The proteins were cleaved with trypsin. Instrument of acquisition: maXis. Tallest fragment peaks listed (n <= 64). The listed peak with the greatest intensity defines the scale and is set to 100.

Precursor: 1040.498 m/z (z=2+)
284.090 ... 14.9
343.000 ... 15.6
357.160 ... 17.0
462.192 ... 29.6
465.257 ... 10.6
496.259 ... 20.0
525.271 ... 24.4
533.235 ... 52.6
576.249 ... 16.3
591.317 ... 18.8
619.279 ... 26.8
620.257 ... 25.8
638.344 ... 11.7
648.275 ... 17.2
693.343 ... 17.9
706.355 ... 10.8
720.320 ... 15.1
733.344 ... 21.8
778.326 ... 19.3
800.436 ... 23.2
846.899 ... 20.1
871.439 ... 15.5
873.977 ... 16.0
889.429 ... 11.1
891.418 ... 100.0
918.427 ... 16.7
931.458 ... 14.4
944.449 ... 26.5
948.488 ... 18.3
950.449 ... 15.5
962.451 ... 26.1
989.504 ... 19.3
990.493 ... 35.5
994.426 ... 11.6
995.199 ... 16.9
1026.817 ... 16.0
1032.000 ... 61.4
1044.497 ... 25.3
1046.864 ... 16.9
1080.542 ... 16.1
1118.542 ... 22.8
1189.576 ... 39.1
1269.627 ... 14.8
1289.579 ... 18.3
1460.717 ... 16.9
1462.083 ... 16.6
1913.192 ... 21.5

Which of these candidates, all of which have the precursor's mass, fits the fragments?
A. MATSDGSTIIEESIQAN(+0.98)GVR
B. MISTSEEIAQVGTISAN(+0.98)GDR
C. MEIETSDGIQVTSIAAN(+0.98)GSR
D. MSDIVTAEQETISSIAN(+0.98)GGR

Option: B; peptide: MISTSEEIAQVGTISAN(+0.98)GDR.

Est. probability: 90%
Identified fragments: 462.192 (y4), 533.235 (y5), 620.257 (y6), 733.344 (y7), 990.493 (y10), 1118.542 (y11), 918.427 (y18++), 778.326 (b7), 891.418 (b8), 962.451 (b9), 1189.576 (b11), 1460.717 (b14), 944.449 (b9-H2O), 1032.000 (prec-NH3++)